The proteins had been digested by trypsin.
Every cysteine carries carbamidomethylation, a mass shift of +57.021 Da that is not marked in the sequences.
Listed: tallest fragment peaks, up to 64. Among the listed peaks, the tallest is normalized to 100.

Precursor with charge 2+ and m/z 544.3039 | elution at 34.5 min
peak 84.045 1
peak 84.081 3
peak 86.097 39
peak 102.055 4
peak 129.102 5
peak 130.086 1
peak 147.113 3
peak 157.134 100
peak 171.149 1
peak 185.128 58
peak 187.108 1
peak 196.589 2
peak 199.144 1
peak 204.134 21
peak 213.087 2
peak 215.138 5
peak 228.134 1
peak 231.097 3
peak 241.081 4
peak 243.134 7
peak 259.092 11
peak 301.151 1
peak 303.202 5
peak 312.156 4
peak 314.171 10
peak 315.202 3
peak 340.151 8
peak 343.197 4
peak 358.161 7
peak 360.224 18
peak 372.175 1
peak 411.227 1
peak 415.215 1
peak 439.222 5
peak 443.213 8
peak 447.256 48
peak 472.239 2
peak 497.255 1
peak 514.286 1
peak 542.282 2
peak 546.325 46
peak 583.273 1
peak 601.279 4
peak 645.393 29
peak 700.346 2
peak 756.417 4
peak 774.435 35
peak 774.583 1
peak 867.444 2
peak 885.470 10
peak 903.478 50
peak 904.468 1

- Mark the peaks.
  E-H2O immonium	84.05
K-NH3 immonium	84.08
L/I immonium	86.10
E immonium	102.06
y(1)-H2O+	129.10
y(1)-NH3+	130.09
y(1)+	147.11
a(2)+	157.13
internal VV-CO	171.15
b(2)+	185.13
y(2)-NH3+	187.11
internal VV	199.14
y(2)+	204.13
internal LE-CO	215.14
internal EE-CO	231.10
internal EE-H2O	241.08
internal LE	243.13
internal EE	259.09
internal SGVG	301.15
y(3)+	303.20
b(3)+	314.17
internal EEV-H2O	340.15
y(4)-NH3+	343.20
internal EEV	358.16
y(4)+	360.22
internal LEE	372.18
a(4)+	415.22
b(4)+	443.21
y(5)+	447.26
a(5)+	514.29
b(5)+	542.28
y(6)+	546.33
y(7)+	645.39
y(8)-H2O+	756.42
y(8)+	774.44
y(9)-H2O+	885.47
y(9)+	903.48

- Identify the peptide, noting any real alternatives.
  ALEEVVSGVGK
Match confidence: confident
Competing matches: -

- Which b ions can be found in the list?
  b2, b3, b4 and b5.

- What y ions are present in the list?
  y1, y2, y3, y4, y5, y6, y7, y8 and y9.

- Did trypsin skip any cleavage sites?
  None were missed.